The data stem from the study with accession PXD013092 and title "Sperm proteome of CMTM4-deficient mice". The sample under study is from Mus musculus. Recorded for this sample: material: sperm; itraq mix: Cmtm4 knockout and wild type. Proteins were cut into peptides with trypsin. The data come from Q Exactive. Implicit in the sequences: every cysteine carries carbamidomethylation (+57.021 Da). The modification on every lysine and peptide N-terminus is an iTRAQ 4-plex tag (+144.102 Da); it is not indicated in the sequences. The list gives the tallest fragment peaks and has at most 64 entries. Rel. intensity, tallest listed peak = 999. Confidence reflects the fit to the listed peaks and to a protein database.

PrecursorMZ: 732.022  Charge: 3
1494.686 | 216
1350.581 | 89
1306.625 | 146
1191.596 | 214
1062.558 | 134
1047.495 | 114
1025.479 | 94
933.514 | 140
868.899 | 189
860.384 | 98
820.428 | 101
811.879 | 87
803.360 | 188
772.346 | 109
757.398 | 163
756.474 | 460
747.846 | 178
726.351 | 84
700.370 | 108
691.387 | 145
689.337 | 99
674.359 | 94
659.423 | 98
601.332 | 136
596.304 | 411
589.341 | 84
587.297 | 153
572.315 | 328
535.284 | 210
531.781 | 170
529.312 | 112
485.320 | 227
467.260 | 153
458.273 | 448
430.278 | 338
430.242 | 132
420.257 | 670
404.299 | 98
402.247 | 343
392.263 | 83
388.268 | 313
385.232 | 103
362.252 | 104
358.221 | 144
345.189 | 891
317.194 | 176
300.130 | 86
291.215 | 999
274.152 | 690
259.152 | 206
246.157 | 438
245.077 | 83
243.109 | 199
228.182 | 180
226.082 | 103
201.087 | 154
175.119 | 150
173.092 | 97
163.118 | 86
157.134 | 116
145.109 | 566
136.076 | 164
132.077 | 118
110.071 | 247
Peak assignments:
* 291.215 = y1
* 420.257 = y2
* 535.284 = y3
* 691.387 = y4
* 820.428 = y5
* 933.514 = y6
* 467.260 = y6++
* 1062.558 = y7
* 531.781 = y7++
* 1191.596 = y8
* 596.304 = y8++
* 1306.625 = y9
* 1494.686 = y11
* 747.846 = y11++
* 811.879 = y12++
* 868.899 = y13++
* 274.152 = b1
* 345.189 = b2
* 458.273 = b3
* 572.315 = b4
* 700.370 = b5
* 757.398 = b6
* 402.247 = y2-H2O
* 674.359 = y4-NH3
* 587.297 = y8-H2O++
* 803.360 = y12-NH3++
* 860.384 = y13-NH3++
* 246.157 = a1
* 317.194 = a2
* 430.278 = a3
* 726.351 = precursor-NH3+++
* 243.109 = internal-NQ
* 245.077 = internal-DE
* 300.130 = internal-NQG
* 145.109 = whole tag
Proposed peptides:
1. EAINQGMDEELERDEK	almost certain, 99%
Calculated monoisotopic mass: 2193.0463 Da
Explained intensity: 70%
Bonds covered: 15 of 15
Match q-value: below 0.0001
From protein: Pyruvate dehydrogenase E1 component subunit beta, mitochondrial (Pdhb, Q9D051)
Position in protein: 37-52
Organism: Mus musculus
Precursor neutral mass: 2193.044 Da
Order taken from the database: none